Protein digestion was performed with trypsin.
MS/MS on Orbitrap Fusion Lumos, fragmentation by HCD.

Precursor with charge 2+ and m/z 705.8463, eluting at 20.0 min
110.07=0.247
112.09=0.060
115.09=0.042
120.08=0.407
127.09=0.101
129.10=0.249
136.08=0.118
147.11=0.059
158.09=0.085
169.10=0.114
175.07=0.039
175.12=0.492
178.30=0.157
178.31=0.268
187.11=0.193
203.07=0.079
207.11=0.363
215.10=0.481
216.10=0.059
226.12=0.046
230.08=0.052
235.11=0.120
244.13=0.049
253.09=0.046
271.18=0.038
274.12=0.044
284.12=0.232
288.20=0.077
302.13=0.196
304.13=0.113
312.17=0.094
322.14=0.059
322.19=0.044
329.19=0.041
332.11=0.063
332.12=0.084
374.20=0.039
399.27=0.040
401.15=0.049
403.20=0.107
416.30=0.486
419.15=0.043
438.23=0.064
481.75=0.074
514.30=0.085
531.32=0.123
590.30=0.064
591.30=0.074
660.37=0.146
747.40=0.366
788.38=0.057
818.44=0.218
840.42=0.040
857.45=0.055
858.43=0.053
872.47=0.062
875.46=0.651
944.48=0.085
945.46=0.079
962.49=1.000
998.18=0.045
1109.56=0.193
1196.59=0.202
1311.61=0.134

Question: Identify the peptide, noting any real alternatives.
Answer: VDSFSGASEDKLR 99%

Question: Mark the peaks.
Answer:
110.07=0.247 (none)
112.09=0.060 (immonium R-NH3)
115.09=0.042 (none)
120.08=0.407 (immonium F)
127.09=0.101 (none)
129.10=0.249 (none)
136.08=0.118 (none)
147.11=0.059 (none)
158.09=0.085 (y1-NH3)
169.10=0.114 (none)
175.07=0.039 (internal DS-CO)
175.12=0.492 (y1)
178.30=0.157 (none)
178.31=0.268 (none)
187.11=0.193 (a2)
203.07=0.079 (internal DS)
207.11=0.363 (internal SF-CO)
215.10=0.481 (b2)
216.10=0.059 (internal SGA)
226.12=0.046 (none)
230.08=0.052 (none)
235.11=0.120 (internal SF)
244.13=0.049 (internal DK)
253.09=0.046 (none)
271.18=0.038 (y2-NH3)
274.12=0.044 (none)
284.12=0.232 (b3-H2O)
288.20=0.077 (y2)
302.13=0.196 (b3)
304.13=0.113 (internal SFS-H2O)
312.17=0.094 (none)
322.14=0.059 (internal SFS)
322.19=0.044 (none)
329.19=0.041 (none)
332.11=0.063 (internal SED)
332.12=0.084 (none)
374.20=0.039 (y6²⁺)
399.27=0.040 (y3-NH3)
401.15=0.049 (none)
403.20=0.107 (none)
416.30=0.486 (y3)
419.15=0.043 (none)
438.23=0.064 (y8²⁺)
481.75=0.074 (y9²⁺)
514.30=0.085 (y4-NH3)
531.32=0.123 (y4)
590.30=0.064 (none)
591.30=0.074 (none)
660.37=0.146 (y5)
747.40=0.366 (y6)
788.38=0.057 (none)
818.44=0.218 (y7)
840.42=0.040 (none)
857.45=0.055 (y8-H2O)
858.43=0.053 (y8-NH3)
872.47=0.062 (none)
875.46=0.651 (y8)
944.48=0.085 (y9-H2O)
945.46=0.079 (y9-NH3)
962.49=1.000 (y9)
998.18=0.045 (none)
1109.56=0.193 (y10)
1196.59=0.202 (y11)
1311.61=0.134 (y12)

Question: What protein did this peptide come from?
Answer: Thioredoxin (O3P69_016429, L7XAL0), residues 86 to 98.

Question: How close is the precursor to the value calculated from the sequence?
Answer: Taking 705.8466 as the calculated m/z, the error equals -0.4 ppm.

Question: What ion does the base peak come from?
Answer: What appears at m/z 962.49 is y9, namely the last 9 residues (SGASEDKLR), charge 1+.

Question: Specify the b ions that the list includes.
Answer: b2 and b3.